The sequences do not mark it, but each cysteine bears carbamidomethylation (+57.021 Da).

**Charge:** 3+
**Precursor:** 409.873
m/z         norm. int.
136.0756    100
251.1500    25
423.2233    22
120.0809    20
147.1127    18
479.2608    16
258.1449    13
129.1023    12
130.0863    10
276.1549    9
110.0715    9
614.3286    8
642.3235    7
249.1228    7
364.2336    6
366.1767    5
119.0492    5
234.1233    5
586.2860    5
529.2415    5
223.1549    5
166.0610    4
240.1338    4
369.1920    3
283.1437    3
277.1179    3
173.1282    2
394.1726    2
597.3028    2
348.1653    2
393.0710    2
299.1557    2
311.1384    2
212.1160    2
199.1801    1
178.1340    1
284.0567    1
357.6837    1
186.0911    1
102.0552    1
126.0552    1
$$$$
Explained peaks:
  147.1127 y1 +K
  276.1549 y2 +E
  423.2233 y3 +F
  212.1160 y3++
  586.2860 y4 +Y
  251.1500 b2 +LH
  364.2336 b3 +I
  479.2608 b4 +D
  240.1338 b4++
  642.3235 b5 +Y
  129.1023 y1-H2O
  130.0863 y1-NH3
  258.1449 y2-H2O
  366.1767 y5-H2O++
  223.1549 a2
  614.3286 a5
  249.1228 FE-CO internal
  277.1179 FE internal
  283.1437 YF-CO internal
  311.1384 YF internal
  529.2415 HIDY internal
  102.0552 immonium E
  110.0715 immonium H
  120.0809 immonium F
  136.0756 immonium Y
Possible sequences:
1. LHIDYYFEK | 99%
Modifications: none
Molecular formula: C60H82N12O16
Monoisotopic mass: 1226.5972 Da
Explained intensity: 89%
Bonds covered: 7 of 8
Protein's organism: Danio rerio
Neutral mass: 1226.597 Da
Order not shown by the fragments: L1-H2

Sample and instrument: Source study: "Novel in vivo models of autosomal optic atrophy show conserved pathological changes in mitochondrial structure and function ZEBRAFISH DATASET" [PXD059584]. The sample is from Danio rerio. Experimental condition: material: larval heads. The digestion used trypsin. Note that the instrument was Q Exactive. Peaks come from MaxQuant's processed lists, in which most multiply charged fragments are given as 1+.